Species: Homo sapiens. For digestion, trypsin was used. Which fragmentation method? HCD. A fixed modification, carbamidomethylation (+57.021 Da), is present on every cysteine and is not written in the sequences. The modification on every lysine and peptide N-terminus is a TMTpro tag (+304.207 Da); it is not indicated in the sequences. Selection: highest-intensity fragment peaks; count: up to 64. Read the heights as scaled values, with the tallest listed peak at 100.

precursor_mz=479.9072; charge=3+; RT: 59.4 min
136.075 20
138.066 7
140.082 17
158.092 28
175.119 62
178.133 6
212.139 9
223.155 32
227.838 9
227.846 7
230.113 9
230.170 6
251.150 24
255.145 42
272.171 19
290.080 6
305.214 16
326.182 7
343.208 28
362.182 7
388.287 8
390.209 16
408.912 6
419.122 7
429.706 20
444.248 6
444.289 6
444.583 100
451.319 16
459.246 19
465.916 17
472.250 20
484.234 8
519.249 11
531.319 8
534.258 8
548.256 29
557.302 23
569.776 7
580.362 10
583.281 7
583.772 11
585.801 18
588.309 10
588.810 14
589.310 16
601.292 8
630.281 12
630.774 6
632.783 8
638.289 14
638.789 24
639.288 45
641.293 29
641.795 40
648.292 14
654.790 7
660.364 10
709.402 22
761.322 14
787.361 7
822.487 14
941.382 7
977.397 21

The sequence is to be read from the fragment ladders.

The neutral mass calculated from the precursor m/z 479.9072 and charge 3+ is 1436.700 Da.

Stepping through the y ions from the C-terminus, beginning from water plus a proton (19.018):
y1 175.119: +156.101 = R
y2 272.171: +97.052 = P
y3 343.208: +71.037 = A
y4 472.250: +129.042 = E
y5 601.292: +129.042 = E
y6 761.322: +160.030 = C(+57.02)
y8 977.397: +216.075 = a gap that could be D + T, or E + S
Going from the last y ion to the whole peptide (MH+): 460.31 = R with the terminal +304.21

These singly charged ions give only part of the sequence: R<gap 216.075>CEEAPR.

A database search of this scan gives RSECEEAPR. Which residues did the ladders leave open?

SE weighs 216.075, for the gap of 216.075.
The peptide's calculated mass is 1436.700 Da.

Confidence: 99%
Fragment ions: y1-NH3 (158.09), y1 (175.12), y2-NH3 (255.15), y2 (272.17), whole tag (305.21), y3-NH3 (326.18), y3 (343.21), internal ECE (419.12), y4 (472.25), b2-NH3 (531.32), b6²⁺ (548.26), y5-H2O (583.28), b7²⁺ (583.77), y5 (601.29), b3-NH3 (660.36), y6 (761.32), y8 (977.40)